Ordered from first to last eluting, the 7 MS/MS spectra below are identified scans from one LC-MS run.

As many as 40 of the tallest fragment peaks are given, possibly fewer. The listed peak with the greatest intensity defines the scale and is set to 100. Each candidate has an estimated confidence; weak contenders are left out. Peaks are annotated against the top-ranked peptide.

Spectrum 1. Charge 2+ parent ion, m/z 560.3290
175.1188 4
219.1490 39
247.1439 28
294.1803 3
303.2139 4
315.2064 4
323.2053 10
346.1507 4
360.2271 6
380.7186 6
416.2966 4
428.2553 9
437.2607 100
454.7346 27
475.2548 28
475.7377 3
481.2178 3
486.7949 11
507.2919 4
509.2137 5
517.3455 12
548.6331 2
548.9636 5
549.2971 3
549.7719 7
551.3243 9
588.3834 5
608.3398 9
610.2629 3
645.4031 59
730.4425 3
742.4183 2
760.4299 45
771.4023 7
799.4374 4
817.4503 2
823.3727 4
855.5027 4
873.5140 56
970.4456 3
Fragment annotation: 175.1188 -> y1, 219.1490 -> a2, 247.1439 -> b2, 303.2139 -> y2, 323.2053 -> y6++, 360.2271 -> b3, 380.7186 -> y7++, 416.2966 -> y3, 428.2553 -> y8-H2O++, 437.2607 -> y8++, 475.2548 -> b4, 486.7949 -> y9++, 517.3455 -> y4, 551.3243 -> p-H2O++, 588.3834 -> y5, 645.4031 -> y6, 742.4183 -> y7-H2O, 760.4299 -> y7, 799.4374 -> b8-H2O, 817.4503 -> b8, 855.5027 -> y8-H2O, 873.5140 -> y8
ID: FVIDGATIKR (almost certain)
Formula: C51H86N14O14 | Calculated monoisotopic mass: 1118.6448 Da | Bond coverage: 9 of 9 | Stretches of unproven order: none

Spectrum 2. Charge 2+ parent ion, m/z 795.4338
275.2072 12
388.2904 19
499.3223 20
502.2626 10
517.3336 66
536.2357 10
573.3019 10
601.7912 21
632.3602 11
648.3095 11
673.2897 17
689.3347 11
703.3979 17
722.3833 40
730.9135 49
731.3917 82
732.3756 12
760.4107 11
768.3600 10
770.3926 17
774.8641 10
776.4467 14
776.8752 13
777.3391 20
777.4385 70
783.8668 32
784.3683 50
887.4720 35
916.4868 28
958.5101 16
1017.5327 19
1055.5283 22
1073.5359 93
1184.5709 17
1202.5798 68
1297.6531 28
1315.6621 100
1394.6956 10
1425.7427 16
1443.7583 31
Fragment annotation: 275.2072 -> y2, 388.2904 -> y3, 499.3223 -> y4-H2O, 517.3336 -> y4, 601.7912 -> b12++, 632.3602 -> y5, 689.3347 -> b7, 703.3979 -> y6, 722.3833 -> b14++, 730.9135 -> y14++, 770.3926 -> b8-H2O, 887.4720 -> b9, 958.5101 -> b10, 1055.5283 -> b11-H2O, 1073.5359 -> b11, 1184.5709 -> b12-H2O, 1202.5798 -> b12, 1297.6531 -> b13-H2O, 1315.6621 -> b13, 1425.7427 -> b14-H2O, 1443.7583 -> b14
ID: EAGRGFAVVADEIKK (almost certain)
Formula: C70H116N20O22 | Calculated monoisotopic mass: 1588.8573 Da | Bond coverage: 8 of 14 | Stretches of unproven order: A2-A7

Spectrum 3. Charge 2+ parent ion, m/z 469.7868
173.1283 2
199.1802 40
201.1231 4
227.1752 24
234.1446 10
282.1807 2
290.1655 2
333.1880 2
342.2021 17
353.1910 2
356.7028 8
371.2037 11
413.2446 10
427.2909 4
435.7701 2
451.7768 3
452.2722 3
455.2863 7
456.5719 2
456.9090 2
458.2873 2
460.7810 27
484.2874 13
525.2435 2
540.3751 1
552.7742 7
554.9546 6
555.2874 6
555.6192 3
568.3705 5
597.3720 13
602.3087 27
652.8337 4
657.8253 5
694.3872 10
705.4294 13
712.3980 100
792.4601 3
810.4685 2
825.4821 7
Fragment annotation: 199.1802 -> a2, 227.1752 -> b2, 234.1446 -> y2, 342.2021 -> b3, 353.1910 -> y3-H2O, 356.7028 -> y6++, 371.2037 -> y3, 413.2446 -> y7++, 427.2909 -> a4, 455.2863 -> b4, 460.7810 -> p-H2O++, 484.2874 -> y4, 540.3751 -> a5, 568.3705 -> b5, 597.3720 -> y5, 694.3872 -> y6-H2O, 705.4294 -> b6, 712.3980 -> y6, 792.4601 -> b7, 825.4821 -> y7
ID: LLDLLHSK (almost certain)
Formula: C43H75N11O12 | Calculated monoisotopic mass: 937.5597 Da | Bond coverage: 7 of 7 | Stretches of unproven order: none

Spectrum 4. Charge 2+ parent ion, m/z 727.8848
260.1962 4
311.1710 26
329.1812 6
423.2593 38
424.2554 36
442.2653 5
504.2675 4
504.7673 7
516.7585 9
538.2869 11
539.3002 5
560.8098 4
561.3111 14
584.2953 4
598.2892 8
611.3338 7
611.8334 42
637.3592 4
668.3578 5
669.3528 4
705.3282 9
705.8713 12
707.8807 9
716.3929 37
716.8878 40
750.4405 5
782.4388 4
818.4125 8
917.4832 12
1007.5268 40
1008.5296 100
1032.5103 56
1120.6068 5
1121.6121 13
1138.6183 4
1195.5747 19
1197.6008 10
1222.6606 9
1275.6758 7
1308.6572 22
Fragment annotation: 260.1962 -> y2, 423.2593 -> y3, 516.7585 -> b10++, 538.2869 -> y4, 598.2892 -> b11++, 637.3592 -> y5, 668.3578 -> y12-H2O++, 705.3282 -> b7, 750.4405 -> y6, 818.4125 -> b8, 917.4832 -> b9, 1032.5103 -> b10, 1195.5747 -> b11, 1308.6572 -> b12
ID: TRFGGGEIVDYLK (almost certain)
Formula: C66H103N17O20 | Calculated monoisotopic mass: 1453.7565 Da | Bond coverage: 6 of 12 | Stretches of unproven order: T1-E7

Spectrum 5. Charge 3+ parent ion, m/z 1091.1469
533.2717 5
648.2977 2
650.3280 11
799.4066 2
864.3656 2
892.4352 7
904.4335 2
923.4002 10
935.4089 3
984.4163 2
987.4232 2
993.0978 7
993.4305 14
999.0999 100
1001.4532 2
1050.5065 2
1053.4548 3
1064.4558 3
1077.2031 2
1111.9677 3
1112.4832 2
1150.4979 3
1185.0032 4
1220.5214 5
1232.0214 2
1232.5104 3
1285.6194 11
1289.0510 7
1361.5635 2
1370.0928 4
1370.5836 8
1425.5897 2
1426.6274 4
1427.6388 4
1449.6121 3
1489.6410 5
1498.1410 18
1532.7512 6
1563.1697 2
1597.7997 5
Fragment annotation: 533.2717 -> y4, 648.2977 -> y5, 864.3656 -> y7, 923.4002 -> y16++, 935.4089 -> y8, 999.0999 -> y26+++, 1050.5065 -> b9, 1053.4548 -> y27+++, 1064.4558 -> y9, 1185.0032 -> y20++, 1220.5214 -> y21++, 1289.0510 -> y22++, 1361.5635 -> b24-NH3++, 1370.0928 -> b24++, 1370.5836 -> y23++, 1426.6274 -> b12, 1427.6388 -> b12 13C, 1449.6121 -> y25++, 1489.6410 -> b26-H2O++, 1498.1410 -> y26++, 1563.1697 -> b27++
ID: LYPGTYHAFFNDTGMSYNKEASEDAWEK (almost certain)
Formula: C148H203N35O48S | Calculated monoisotopic mass: 3270.4240 Da | Bond coverage: 15 of 27 | Stretches of unproven order: G4-T5, F10-D12, T13-K19, S22-E23, A25-E27

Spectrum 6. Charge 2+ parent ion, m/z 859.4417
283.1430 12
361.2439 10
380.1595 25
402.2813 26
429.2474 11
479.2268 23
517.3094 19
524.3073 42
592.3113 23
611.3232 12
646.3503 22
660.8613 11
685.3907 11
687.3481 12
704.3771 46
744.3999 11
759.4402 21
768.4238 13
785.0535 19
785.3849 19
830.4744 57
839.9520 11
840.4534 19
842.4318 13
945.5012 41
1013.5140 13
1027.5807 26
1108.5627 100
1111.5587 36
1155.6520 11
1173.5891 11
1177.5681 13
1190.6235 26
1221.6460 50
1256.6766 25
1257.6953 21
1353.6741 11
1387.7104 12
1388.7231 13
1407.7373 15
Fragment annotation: 283.1430 -> a2, 380.1595 -> b3-H2O, 402.2813 -> y3, 479.2268 -> b4-H2O, 517.3094 -> y4, 592.3113 -> b5-H2O, 611.3232 -> y10++, 646.3503 -> y5, 660.8613 -> y11++, 704.3771 -> y12++, 759.4402 -> y6, 830.4744 -> y7, 945.5012 -> y8, 1108.5627 -> y9, 1221.6460 -> y10, 1407.7373 -> y12
ID: FYSVIYDAIEDVRK (almost certain)
Formula: C80H120N18O24 | Calculated monoisotopic mass: 1716.8723 Da | Bond coverage: 10 of 13 | Stretches of unproven order: F1-Y2, V12-K14

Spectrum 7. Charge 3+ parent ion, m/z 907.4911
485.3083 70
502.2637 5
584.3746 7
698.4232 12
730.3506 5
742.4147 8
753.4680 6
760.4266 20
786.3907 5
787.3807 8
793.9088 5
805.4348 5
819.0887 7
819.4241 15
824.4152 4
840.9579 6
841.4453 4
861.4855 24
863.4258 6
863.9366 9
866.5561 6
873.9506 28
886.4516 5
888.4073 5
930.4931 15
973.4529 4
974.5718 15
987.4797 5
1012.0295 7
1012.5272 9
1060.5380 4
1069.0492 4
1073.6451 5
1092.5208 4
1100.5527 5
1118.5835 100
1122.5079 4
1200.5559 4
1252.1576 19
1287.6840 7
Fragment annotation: 485.3083 -> y5, 584.3746 -> y6, 698.4232 -> y7, 742.4147 -> b7-H2O, 760.4266 -> b7, 861.4855 -> y8, 873.9506 -> y16-H2O++, 974.5718 -> y9, 1073.6451 -> y10
ID: YPSLVSIPVAFEDTQVIYNVPGIAK (highly likely)
Formula: C128H198N28O37 | Calculated monoisotopic mass: 2719.4473 Da | Bond coverage: 7 of 24 | Stretches of unproven order: Y1-I7, P8-Q15, P21-K25

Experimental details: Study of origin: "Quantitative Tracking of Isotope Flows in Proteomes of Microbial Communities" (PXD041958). The study develops a proteomic stable isotope probing method that identifies and quantifies 15N incorporation into thousands of proteins from microbial community samples. It was validated with acid mine drainage biofilm standards of known 15N enrichment and then used to follow 15N flow from established into regrowing biofilms over time. These runs are repeat injections of one dynamic SIP sample at the first time point. Sample details: organism: acid mine drainage microbial community; material: biofilm; time: time point 0; setting: laboratory bioreactor, 40 °C, aerobic. Digestion: trypsin. The mass spectrometer used was LTQ Orbitrap Velos, with CID as the fragmentation method.